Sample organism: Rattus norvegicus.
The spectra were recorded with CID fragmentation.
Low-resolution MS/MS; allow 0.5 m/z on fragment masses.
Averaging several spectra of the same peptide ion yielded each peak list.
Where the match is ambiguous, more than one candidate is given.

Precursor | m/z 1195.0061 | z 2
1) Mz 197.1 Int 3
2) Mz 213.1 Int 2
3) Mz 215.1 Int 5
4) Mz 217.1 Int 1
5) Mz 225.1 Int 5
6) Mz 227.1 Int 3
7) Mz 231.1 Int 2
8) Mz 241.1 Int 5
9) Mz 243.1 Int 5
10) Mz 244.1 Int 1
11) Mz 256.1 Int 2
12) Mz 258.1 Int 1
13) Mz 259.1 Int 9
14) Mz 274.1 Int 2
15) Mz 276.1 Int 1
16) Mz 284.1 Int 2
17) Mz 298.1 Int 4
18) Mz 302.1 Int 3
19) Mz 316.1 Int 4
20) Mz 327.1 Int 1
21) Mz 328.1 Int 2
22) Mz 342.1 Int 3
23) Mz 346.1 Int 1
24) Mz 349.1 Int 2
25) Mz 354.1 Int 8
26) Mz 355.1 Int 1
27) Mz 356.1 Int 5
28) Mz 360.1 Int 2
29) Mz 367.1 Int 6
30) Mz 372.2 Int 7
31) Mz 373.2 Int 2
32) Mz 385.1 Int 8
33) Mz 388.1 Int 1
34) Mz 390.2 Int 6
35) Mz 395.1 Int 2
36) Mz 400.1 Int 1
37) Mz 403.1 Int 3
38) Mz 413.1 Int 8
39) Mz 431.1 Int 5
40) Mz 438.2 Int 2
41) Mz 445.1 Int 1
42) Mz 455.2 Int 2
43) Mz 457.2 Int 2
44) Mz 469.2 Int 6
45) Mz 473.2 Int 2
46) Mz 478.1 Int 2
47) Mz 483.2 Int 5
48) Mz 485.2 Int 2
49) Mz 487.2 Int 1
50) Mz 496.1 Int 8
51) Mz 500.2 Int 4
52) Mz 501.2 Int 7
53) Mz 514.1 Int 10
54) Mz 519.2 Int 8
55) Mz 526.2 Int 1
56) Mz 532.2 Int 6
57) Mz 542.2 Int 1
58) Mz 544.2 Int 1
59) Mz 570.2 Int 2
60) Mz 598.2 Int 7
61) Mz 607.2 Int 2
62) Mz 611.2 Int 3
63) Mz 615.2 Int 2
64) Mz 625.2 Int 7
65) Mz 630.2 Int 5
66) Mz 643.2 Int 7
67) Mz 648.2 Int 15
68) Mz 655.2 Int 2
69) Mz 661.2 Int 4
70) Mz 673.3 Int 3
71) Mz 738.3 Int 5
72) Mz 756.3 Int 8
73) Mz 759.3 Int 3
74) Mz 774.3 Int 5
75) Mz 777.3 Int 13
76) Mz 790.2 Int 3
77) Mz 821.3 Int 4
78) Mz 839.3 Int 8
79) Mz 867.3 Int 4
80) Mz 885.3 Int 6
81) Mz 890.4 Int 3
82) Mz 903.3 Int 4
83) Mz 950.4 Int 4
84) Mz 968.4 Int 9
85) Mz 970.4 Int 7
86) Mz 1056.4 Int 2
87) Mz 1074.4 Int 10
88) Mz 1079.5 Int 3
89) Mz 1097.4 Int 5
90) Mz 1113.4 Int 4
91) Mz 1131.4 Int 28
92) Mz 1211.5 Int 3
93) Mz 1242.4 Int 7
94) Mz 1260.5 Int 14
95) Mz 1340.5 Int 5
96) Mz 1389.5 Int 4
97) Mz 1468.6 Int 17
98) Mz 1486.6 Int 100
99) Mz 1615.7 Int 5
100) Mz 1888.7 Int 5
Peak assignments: a2 at 215.1, b2-H2O at 225.1, b2 at 243.1, y2-NH3 at 259.1, y2 at 276.1, b3-H2O at 354.1, b3-H2O M+1 at 355.1, y3 at 390.2, b4-H2O at 483.2, y4 at 519.2, y5-H2O at 630.2, y5 at 648.2, b6-H2O at 655.2, b6 at 673.3, b7-H2O at 756.3, y6-H2O at 759.3, b7 at 774.3, y6 at 777.3, b8-H2O at 885.3, y7 at 890.4, b8 at 903.3, y8-NH3 at 970.4, y9 at 1074.4, y10-H2O at 1113.4, y10 at 1131.4, y11-H2O at 1242.4, y11 at 1260.5, y12 at 1389.5, y13-H2O at 1468.6, y13 at 1486.6, y14 at 1615.7, y17 at 1888.7
Best match: EIEEGDTEPEEGSPLEEENEK
Assignment confidence: almost certain, 99%
Explained intensity: 57%
Protein: Trans-Golgi network integral membrane protein TGN38 (Ttgn1, P19814)
Protein's organism: Rattus norvegicus